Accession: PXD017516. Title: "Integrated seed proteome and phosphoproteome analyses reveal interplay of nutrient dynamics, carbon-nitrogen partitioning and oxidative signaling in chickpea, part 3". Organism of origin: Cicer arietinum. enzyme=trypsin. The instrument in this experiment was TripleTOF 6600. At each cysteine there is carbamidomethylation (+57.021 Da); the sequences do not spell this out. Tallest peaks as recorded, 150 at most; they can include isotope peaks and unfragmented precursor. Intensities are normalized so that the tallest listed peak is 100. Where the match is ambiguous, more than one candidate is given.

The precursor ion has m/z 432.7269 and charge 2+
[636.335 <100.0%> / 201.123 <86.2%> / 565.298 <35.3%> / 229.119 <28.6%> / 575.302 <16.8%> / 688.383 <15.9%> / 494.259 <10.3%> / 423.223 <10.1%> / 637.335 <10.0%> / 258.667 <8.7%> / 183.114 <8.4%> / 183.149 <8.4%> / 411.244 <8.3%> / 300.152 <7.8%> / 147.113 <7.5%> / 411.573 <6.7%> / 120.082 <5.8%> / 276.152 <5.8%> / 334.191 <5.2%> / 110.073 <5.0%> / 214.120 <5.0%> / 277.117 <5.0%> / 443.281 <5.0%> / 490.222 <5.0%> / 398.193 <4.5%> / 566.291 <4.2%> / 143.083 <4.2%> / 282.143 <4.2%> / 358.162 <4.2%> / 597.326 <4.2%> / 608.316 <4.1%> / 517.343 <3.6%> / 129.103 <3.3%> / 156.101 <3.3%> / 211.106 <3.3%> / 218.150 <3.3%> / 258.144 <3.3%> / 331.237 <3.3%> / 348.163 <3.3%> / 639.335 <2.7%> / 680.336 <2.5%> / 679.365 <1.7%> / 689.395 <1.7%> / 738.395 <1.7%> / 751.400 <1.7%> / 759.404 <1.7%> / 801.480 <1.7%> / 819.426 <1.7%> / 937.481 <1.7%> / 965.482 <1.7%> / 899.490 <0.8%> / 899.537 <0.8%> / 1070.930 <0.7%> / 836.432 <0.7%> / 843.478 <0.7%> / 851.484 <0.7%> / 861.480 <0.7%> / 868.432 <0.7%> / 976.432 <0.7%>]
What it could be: {"DLAAAFEK": 0.99}
Modifications: none | Chemical formula: C39H61N9O13 | Bond coverage: 6 of 7 | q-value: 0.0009 | Taxon: Cicer arietinum | Residues whose order the peaks leave open: D1-L2
Fragment assignments:
120.082	imm(F)
129.103	y1-H2O
143.083	AA internal
147.113	y1
201.123	a2
211.106	b2-H2O
214.120	AAA internal
229.119	b2
258.144	y2-H2O
276.152	y2
277.117	FE internal
282.143	b3-H2O
300.152	b3
423.223	y3
494.259	y4
565.298	y5
636.335	y6
637.335	y6 isotope